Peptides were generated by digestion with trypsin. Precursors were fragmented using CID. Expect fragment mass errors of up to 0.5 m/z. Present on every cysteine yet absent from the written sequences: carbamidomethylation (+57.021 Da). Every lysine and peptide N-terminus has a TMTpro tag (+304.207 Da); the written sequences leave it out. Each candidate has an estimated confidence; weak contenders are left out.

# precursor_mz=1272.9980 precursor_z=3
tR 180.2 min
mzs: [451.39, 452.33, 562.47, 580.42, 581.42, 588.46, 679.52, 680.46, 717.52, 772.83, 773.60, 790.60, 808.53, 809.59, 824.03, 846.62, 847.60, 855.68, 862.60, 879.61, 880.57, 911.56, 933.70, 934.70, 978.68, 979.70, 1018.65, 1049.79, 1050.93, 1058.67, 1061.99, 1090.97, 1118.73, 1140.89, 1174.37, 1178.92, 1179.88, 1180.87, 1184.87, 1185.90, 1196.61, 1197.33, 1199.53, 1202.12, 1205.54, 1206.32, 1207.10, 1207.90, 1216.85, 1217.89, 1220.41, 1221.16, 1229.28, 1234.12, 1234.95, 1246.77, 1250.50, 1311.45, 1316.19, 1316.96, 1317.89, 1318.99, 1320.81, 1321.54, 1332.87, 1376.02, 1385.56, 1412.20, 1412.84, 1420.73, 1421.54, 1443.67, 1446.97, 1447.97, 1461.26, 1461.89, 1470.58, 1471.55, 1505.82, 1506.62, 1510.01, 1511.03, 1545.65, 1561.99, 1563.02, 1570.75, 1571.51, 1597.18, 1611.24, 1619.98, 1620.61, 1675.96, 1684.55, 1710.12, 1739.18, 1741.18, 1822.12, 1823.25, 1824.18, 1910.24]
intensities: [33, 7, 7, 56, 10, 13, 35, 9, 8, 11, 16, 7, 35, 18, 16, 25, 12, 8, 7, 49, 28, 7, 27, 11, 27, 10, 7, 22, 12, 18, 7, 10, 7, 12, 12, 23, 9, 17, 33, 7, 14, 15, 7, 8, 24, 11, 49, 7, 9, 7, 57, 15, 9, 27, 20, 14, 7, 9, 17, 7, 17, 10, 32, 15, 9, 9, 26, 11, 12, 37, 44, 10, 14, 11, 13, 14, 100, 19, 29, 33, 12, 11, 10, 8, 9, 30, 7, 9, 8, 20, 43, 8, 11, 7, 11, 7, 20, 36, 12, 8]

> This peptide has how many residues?
Its length is 30 residues.

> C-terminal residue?
Lysine, i.e. K.

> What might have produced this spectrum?
  GILEESPSEAEDFISGITQTMVEAVAEVEK (prob. 99%)

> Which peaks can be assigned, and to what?
451.39 y1, 452.33 y1 13C, 562.47 y2-18, 580.42 y2, 581.42 y2 13C, 588.46 b3, 679.52 y3, 680.46 y3 13C, 717.52 b4, 790.60 y4-18, 808.53 y4, 809.59 y4 13C, 846.62 b5, 847.60 b5 13C, 862.60 y5-17, 879.61 y5, 880.57 y5 13C, 911.56 b14^2+, 933.70 b6, 934.70 b6 13C, 978.68 y6, 979.70 y6 13C, 1049.79 y7, 1050.93 y7 13C, 1090.97 b18^2+, 1205.54 b20^2+, 1246.77 b9, 1311.45 b22-18^2+, 1317.89 b10, 1318.99 b10 13C, 1510.01 y11, 1511.03 y11 13C, 1561.99 b12, 1563.02 b12 13C, 1822.12 b14

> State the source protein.
Zinc finger protein 638 (ZNF638, Q14966), residues 1238 to 1267.

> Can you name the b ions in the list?
b3, b4, b5, b6, b9, b10, b12, b14, b18 and b20.

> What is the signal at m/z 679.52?
You are looking at y3 at m/z 679.52, which corresponds to the last 3 residues (VEK), charge 1+.

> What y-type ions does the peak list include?
y1, y2, y3, y4, y5, y6, y7 and y11.